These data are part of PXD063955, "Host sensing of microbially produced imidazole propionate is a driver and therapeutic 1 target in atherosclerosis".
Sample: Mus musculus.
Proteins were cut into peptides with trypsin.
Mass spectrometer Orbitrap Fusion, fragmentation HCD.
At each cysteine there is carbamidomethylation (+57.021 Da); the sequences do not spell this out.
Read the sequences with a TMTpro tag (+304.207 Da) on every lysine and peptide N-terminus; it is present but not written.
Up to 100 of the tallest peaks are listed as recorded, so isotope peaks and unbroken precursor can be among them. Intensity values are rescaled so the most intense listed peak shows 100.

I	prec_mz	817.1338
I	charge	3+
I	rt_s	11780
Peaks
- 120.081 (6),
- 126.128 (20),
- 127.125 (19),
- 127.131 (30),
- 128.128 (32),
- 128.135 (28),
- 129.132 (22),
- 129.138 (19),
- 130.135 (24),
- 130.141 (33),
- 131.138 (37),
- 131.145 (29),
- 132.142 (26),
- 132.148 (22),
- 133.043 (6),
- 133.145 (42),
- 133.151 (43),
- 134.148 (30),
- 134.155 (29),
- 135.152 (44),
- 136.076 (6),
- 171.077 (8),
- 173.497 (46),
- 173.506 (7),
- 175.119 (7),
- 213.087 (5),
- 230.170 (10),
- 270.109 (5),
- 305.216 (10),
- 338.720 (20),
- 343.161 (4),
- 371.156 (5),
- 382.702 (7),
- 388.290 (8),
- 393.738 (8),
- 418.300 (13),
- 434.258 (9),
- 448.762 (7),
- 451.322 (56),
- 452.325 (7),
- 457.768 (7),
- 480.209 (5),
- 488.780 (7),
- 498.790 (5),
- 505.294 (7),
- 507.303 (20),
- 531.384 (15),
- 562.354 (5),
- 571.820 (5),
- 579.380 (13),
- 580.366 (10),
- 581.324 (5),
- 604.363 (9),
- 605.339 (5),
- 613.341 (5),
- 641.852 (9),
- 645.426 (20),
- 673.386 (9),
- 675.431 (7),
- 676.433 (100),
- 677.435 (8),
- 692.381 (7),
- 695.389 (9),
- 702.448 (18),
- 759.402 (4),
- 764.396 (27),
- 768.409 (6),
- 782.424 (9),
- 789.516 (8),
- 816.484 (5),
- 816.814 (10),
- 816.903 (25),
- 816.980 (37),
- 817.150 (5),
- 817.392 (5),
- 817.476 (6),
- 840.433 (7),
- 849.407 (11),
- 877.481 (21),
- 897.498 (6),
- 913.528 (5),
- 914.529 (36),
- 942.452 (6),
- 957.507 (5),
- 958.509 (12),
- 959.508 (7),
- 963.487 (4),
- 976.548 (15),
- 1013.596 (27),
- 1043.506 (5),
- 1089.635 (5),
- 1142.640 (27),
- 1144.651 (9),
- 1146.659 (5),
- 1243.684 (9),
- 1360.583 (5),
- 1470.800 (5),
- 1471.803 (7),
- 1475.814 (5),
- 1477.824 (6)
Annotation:
| m/z | ion |
|---|---|
| 451.322 | y1+ +K |
| 579.380 | y2+ +Q |
| 676.433 | y3+ +P |
| 338.720 | y3++ |
| 789.516 | y4+ +I |
| 418.300 | b1+ +L |
| 531.384 | b2+ +L |
| 645.426 | b3+ +N |
| 702.448 | b4+ +G |
| 914.529 | b6+ +PD |
| 1013.596 | b7+ +V |
| 1142.640 | b8+ +E |
| 1243.684 | b9+ +T |
| 562.354 | y2-NH3+ |
| 897.498 | b6-NH3+ |
| 270.109 | internal GPD |
| 305.216 | cleaved tag |
| 126.128 | reporter |
| 127.125 | reporter |
| 127.131 | reporter |
| 128.128 | reporter |
| 128.135 | reporter |
| 129.132 | reporter |
| 129.138 | reporter |
| 130.135 | reporter |
| 130.141 | reporter |
| 131.138 | reporter |
| 131.145 | reporter |
| 132.142 | reporter |
| 132.148 | reporter |
| 133.145 | reporter |
| 133.151 | reporter |
| 134.148 | reporter |
| 134.155 | reporter |
| 135.152 | reporter |
| 452.325 | y1+ isotope |
| 677.435 | y3+ isotope |
ID: LLNGPDVETGTSTAIPQK
Estimated confidence: 0.99
Mods: only the fixed ones
Chemical formula: C95[13C]14H183N23[15N]4O35
Protein match: Putative divalent cation/proton antiporter TMEM165 (Tmem165, P52875)
Observed mass: 2448.380 Da
Probably co-isolated: EAVCIVLSDDTCSDEK [z=3] - b2+ 505.294, y2+ 580.366, b3+ 604.363, y3+ 695.389, b4+ 764.396, y4+ 782.424, b5+ 877.481, y5+ 942.452, b6+ 976.548, y6+ 1043.506, b7+ 1089.635, y9+ 1360.583